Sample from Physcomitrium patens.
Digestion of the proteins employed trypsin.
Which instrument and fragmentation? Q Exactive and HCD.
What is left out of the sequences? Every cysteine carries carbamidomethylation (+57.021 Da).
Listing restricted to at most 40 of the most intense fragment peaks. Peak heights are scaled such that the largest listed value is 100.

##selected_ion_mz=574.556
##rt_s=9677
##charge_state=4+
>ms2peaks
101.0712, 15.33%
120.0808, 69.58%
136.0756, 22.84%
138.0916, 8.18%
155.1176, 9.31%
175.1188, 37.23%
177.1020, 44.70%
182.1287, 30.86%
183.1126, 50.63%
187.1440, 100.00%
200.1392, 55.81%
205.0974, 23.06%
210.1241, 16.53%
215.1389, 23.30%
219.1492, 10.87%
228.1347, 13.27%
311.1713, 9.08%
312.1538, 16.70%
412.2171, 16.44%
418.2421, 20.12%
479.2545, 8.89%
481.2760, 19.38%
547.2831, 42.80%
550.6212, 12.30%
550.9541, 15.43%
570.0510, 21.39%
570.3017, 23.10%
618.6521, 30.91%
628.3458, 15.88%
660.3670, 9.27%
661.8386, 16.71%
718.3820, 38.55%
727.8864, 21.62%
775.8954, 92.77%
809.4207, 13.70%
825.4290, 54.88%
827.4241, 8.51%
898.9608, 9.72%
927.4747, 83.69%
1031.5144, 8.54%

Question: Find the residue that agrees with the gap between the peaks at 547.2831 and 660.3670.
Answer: A difference of 113.0839 is observed; it matches leucine or isoleucine (L/I), residue mass 113.0841.

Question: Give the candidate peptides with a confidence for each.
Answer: QVTLGFVDLLRDDYIEKDR (very high, 99%)

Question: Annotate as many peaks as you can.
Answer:
ion	m/z
y1+ +R	175.12
y3+ +KD	418.24
y4+ +E	547.28
y5+ +I	660.37
y6++ +Y	412.22
y10++	661.84
y11++ +L	718.38
y11+++	479.25
y12++ +D	775.90
y13++ +V	825.43
y13+++	550.62
y14++ +F	898.96
y15++ +G	927.47
y15+++	618.65
b2+ +QV	228.13
b2-H2O+	210.12
b3-H2O+	311.17
b3-NH3+	312.15
b5-H2O+	481.28
b6-H2O+	628.35
b13-H2O++	727.89
b14-H2O++	809.42
a1+	101.07
a2+	200.14
p-H2O++++	570.05
p-NH3++++	570.30
int. GF-CO	177.10
int. TL-CO	187.14
int. GF	205.10
int. TL	215.14
imm. F	120.08
imm. Y	136.08
y13+++ M+1	550.95

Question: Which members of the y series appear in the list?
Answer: y1, y3, y4, y5, y6, y10, y11, y12, y13, y14 and y15.

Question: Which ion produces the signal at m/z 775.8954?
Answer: m/z 775.8954 is assigned as y12++, that is, the last 12 residues (DLLRDDYIEKDR), charge 2+.